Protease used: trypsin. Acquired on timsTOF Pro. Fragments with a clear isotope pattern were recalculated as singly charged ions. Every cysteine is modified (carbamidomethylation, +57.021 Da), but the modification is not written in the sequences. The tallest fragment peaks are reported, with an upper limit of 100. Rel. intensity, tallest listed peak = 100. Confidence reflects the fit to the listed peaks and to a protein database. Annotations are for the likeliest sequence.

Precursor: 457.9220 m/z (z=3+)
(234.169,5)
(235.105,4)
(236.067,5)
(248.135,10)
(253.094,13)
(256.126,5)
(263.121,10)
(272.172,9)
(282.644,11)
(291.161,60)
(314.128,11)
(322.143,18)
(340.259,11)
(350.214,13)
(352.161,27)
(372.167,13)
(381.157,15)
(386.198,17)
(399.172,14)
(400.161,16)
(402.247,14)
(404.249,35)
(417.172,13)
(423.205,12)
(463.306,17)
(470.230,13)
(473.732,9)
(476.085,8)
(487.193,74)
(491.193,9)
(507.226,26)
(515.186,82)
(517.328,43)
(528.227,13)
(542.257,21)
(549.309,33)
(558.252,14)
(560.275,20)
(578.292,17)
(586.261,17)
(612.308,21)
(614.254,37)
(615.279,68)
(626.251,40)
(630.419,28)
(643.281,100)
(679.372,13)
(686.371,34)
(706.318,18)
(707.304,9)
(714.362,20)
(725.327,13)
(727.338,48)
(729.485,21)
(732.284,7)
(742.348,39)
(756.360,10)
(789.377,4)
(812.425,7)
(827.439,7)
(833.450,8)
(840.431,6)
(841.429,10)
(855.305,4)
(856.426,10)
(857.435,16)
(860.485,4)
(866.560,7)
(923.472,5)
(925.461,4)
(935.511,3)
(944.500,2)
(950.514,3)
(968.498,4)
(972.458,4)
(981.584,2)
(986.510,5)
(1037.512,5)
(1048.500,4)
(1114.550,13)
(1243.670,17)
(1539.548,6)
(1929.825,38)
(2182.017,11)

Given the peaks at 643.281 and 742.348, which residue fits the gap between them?
Taking the difference yields 99.067, in agreement with valine (V), residue mass 99.068.

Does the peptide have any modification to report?
No modifications to list.

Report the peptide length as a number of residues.
Peptide length = 12 residues.

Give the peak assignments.
| m/z | ion |
|---|---|
| 291.161 | y3 |
| 404.249 | y4 |
| 517.328 | y5 |
| 630.419 | y6 |
| 729.485 | y7 |
| 866.560 | y8 |
| 981.584 | y9 |
| 1243.670 | y11 |
| 643.281 | b5 |
| 322.143 | b5(2+) |
| 742.348 | b6 |
| 626.251 | b5-NH3 |
| 725.327 | b6-NH3 |
| 950.514 | b8-H2O |
| 340.259 | int(ILL) |
| 352.161 | int(DHV) |
| 400.161 | int(FDH) |
| 515.186 | int(DFDH) |

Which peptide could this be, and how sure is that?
{"KDFDHVILLSGK": "99%"}

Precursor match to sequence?
The mass error is -8.5 ppm, as the calculated m/z is 457.9259.

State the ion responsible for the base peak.
m/z: 643.281 | Ion: b5 | Description: the first 5 residues (KDFDH), charge 1+

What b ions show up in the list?
b5 and b6.